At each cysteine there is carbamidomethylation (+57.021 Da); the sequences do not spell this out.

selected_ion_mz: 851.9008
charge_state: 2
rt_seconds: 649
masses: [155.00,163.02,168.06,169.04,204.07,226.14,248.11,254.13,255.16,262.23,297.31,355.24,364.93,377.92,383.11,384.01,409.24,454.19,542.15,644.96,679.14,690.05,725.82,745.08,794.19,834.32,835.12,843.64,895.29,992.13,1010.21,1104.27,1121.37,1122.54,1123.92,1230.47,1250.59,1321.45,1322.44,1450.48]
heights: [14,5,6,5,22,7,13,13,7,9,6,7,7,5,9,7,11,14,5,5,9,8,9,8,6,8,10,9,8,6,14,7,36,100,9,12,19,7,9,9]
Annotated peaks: 1121.37 y9; 155.00 b2; 454.19 b5; 254.13 b3; 248.11 y2; 843.64 p-NH3 2+; 383.11 b4; 725.82 y12 2+; 895.29 y7; 226.14 a3; 1104.27 y9-NH3; 355.24 a4
Proposed peptide: GPVEAKPECQETETK
Conf.: very strong
Elemental formula: C70H115N19O28S | Mass error: -0.5 ppm | Explained intensity: 30% | Cleavages seen: 7 of 14 | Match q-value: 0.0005 | Source protein: Neural cell adhesion molecule 1 (NCAM1, P13591) | Neutral mass: 1701.787 Da | Residues whose order the peaks leave open: G1-P2, P7-E8, C9-E13, T14-K15

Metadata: Species listed for the study: Homo sapiens and Human coronavirus OC43. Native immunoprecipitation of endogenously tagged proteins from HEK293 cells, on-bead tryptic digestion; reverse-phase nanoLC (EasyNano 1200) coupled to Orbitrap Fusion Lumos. Recorded for this sample: strain: HEK293; material: cells. Protein digestion was performed with trypsin. Fragmentation: HCD; instrument: Orbitrap Fusion Lumos. Fragment masses are of low resolution, good to about 0.5 m/z.